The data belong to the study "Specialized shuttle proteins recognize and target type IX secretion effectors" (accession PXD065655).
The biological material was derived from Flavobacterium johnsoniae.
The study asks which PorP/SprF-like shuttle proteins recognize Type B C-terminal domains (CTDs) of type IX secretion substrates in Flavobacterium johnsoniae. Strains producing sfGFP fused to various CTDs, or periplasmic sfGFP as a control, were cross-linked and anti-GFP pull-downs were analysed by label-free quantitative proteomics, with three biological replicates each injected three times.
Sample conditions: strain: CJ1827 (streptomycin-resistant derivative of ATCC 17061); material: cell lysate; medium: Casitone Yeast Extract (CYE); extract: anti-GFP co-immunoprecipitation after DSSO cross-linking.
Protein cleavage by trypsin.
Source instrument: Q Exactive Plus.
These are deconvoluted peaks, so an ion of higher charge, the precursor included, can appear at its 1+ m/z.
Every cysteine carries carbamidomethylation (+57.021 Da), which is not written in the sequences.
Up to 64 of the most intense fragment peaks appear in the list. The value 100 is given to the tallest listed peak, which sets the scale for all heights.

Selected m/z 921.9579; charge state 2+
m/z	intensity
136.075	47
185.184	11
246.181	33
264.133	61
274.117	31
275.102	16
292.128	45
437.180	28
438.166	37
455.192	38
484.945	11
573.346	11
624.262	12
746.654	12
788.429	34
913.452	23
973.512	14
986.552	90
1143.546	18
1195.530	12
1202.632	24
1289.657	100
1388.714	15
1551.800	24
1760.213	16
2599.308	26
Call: QYYVSDTPTADIKDVK (very likely)
Calculated mass: 1841.9047 Da | Bond coverage: 6 of 15 | Protein match: Peptidase M1 membrane alanine aminopeptidase domain-containing protein (SAMN05444388_101130, A0A1M5FVS1) | Residues: 584-599 | Observed mass: 1841.901 Da
Identified fragments: 1289.66 = y12+, 986.55 = y9+, 264.13 = a2+, 136.08 = Y immonium, 292.13 = b2+, 455.19 = b3+, 438.17 = b3-NH3+, 246.18 = y2+, 274.12 = b2-H2O+, 437.18 = b3-H2O+, 1551.80 = y14+, 1202.63 = y11+, 913.45 = precursor-NH3++, 275.10 = b2-NH3+, 1388.71 = y13+, 624.26 = b5-NH3+